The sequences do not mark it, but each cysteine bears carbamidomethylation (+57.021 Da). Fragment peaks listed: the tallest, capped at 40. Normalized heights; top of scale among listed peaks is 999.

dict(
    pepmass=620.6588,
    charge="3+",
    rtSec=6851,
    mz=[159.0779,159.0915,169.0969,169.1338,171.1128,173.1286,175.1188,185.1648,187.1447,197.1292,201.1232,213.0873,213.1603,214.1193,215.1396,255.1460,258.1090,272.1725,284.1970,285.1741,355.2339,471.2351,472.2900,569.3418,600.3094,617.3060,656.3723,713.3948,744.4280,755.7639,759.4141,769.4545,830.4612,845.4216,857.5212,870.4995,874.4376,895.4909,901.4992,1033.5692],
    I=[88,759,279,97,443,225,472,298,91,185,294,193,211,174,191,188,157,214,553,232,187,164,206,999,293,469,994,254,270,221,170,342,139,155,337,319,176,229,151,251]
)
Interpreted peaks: 159.09 (immonium W), 171.11 (int(AV)), 173.13 (int(IS-CO)), 175.12 (y1), 187.14 (int(TI-CO)), 197.13 (int(TI-H2O)), 201.12 (int(IS)), 214.12 (b3), 215.14 (int(TI)), 255.15 (y2-NH3), 258.11 (int(AAD)), 272.17 (y2), 285.17 (y5 2+), 471.24 (b5), 472.29 (y4), 569.34 (y5), 656.37 (y6), 769.45 (y7), 870.50 (y8), 1033.57 (y9)
Candidate: GGVWAADAVYTISPSLPR
Chance of being right: 99%
Also possible: none close
PTMs: none | Formula: C85H130N22O25 | Calculated monoisotopic mass: 1858.9577 Da | Share of listed intensity explained: 59% | Cleavages seen: 10 of 17 | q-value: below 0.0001

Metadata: The study covers Alteromonas macleodii and Ruegeria pomeroyi DSS-3. Sample conditions: strain: DSS-3; material: cells; medium: acetate. Proteins were digested with trypsin. Spectra were acquired on Orbitrap Fusion.